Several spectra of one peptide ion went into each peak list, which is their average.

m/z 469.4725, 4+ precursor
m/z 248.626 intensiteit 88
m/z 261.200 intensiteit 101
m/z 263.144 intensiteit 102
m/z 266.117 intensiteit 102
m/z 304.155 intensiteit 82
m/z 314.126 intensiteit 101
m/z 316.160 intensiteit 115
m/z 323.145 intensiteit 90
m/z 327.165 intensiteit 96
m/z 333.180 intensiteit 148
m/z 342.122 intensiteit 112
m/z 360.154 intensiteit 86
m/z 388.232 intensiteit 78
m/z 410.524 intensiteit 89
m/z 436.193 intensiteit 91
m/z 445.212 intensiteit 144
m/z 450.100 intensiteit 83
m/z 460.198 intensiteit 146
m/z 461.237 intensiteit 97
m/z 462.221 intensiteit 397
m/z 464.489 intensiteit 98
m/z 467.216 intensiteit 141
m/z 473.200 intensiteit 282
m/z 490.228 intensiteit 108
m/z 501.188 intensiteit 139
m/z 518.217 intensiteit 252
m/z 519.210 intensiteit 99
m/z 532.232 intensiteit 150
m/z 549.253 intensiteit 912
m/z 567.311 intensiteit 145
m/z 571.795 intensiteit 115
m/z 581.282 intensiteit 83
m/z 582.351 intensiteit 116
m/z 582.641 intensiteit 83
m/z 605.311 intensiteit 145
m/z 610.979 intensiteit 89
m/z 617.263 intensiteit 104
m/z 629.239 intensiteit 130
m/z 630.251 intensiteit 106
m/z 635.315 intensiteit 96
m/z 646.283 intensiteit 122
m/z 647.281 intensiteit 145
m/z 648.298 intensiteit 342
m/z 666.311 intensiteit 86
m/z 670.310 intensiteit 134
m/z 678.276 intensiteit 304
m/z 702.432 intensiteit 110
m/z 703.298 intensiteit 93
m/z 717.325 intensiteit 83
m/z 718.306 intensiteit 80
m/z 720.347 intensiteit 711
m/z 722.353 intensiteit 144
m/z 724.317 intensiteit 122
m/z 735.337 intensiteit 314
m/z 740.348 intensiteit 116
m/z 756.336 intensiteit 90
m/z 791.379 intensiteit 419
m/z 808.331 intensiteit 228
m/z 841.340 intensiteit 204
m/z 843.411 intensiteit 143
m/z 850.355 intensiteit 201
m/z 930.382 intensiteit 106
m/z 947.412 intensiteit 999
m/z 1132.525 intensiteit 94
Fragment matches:
ion	m/z
y5-H2O++	266.117
y3-NH3	316.160
int(GHQ)	323.145
y3	333.180
y11+++	410.524
y4-NH3	445.212
int(HGHQ)	460.198
y4	462.221
a4	490.228
b4	518.217
y5-NH3	532.232
y5	549.253
b5-NH3	629.239
b5-NH3 isotope	630.251
b5	646.283
y12-H2O++	670.310
y6-H2O	717.325
y6-NH3	718.306
y6	735.337
y7	850.355
y8-NH3	930.382
y8	947.412
y10	1132.525
Best match: WHGHQPGKPDWSEASR - 99%
Intensity explained: 45%
Source protein: Isoamylase SU1, chloroplastic (SU1, O22637)
Residues: 683-698
Order not shown by the fragments: W1-H4, G7-K8, A14-R16

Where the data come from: Sample organism: Zea mays. Fragmented using CID.